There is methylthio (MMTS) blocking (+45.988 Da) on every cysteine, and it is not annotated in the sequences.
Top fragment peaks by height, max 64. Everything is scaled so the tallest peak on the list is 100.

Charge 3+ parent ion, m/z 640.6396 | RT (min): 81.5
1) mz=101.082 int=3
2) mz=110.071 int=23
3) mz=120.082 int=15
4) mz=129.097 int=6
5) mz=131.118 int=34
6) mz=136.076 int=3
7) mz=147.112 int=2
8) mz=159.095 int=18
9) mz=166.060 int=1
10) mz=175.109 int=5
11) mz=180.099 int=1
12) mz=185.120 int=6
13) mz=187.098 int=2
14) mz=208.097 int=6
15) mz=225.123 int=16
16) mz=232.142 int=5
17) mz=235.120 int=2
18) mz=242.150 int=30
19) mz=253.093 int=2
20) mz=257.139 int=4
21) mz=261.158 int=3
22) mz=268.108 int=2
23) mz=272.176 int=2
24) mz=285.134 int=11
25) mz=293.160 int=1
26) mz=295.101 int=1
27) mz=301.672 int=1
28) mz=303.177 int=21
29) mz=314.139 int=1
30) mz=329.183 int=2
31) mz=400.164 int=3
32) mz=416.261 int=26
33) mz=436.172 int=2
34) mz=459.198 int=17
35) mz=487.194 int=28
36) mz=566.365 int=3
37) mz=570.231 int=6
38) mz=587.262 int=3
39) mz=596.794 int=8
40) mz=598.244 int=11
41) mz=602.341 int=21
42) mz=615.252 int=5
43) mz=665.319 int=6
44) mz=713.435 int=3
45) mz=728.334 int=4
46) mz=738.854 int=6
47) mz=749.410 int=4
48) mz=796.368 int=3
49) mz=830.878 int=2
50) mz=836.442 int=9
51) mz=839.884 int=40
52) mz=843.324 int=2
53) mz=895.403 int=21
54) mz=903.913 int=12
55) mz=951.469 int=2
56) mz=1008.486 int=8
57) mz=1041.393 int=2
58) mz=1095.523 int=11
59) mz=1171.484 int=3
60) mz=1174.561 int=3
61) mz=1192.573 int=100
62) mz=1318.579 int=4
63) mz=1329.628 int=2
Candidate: unassigned
Precursor neutral mass: 1918.897 Da

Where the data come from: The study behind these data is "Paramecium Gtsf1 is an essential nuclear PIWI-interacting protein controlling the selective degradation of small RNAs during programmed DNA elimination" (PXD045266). The analysed material came from Paramecium triaurelia. Proteolysis: trypsin. Data acquired on LTQ Orbitrap Elite.